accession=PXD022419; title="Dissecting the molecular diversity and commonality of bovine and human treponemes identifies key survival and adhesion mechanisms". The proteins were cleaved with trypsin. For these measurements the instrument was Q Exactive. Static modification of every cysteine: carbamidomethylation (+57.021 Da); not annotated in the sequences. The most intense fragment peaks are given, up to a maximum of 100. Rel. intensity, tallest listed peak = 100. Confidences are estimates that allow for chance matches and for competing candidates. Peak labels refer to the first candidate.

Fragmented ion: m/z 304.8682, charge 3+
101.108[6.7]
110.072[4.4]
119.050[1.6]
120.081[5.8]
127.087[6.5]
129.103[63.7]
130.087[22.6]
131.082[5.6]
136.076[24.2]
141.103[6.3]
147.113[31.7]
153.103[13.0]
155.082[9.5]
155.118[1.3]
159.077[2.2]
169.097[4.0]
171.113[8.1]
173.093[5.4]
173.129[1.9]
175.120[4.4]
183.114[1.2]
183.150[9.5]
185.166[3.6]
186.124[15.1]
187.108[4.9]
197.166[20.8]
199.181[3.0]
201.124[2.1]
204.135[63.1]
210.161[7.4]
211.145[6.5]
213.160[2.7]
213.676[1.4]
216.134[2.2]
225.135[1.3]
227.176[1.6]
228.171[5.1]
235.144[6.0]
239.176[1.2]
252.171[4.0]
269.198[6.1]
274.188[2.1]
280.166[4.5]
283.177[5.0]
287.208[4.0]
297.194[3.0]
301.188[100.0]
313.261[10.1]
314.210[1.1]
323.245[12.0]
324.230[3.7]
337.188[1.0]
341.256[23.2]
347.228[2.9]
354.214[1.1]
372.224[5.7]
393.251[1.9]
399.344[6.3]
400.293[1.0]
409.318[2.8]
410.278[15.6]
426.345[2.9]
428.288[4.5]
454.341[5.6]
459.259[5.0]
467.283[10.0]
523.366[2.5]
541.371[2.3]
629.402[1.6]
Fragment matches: y1 +K = 147.113, y2 +G = 204.135, y3 +P = 301.188, y4 +A = 372.224, y5 +S = 459.259, b2 +KV = 228.171, b3 +I = 341.256, b4 +I = 454.341, b5 +S = 541.371, y1-H2O = 129.103, y1-NH3 = 130.087, y2-H2O = 186.124, y2-NH3 = 187.108, y3-H2O = 283.177, y4-H2O = 354.214, b2-H2O = 210.161, b2-NH3 = 211.145, b3-H2O = 323.245, b3-NH3 = 324.230, b5-H2O = 523.366, a1 = 101.108, a3 = 313.261, a4 = 426.345, internal PG-CO = 127.087, internal SA-CO = 131.082, internal AP-CO = 141.103, internal PG = 155.082, internal SA = 159.077, internal AP = 169.097, internal IS-CO = 173.129, internal IS-H2O = 183.114, internal VI-CO = 185.166, internal II-CO = 199.181, internal IS = 201.124, internal VI = 213.160, internal II = 227.176, internal IIS = 314.210
Sequence: KVIISAPGK
Estimated confidence: near certain, 99%
Other contenders: nothing close
Chemical formula: C42H77N11O11
Precursor error: +2.6 ppm
Explained intensity: 72%
Cleavages seen: 7 of 8
Neutral mass: 911.583 Da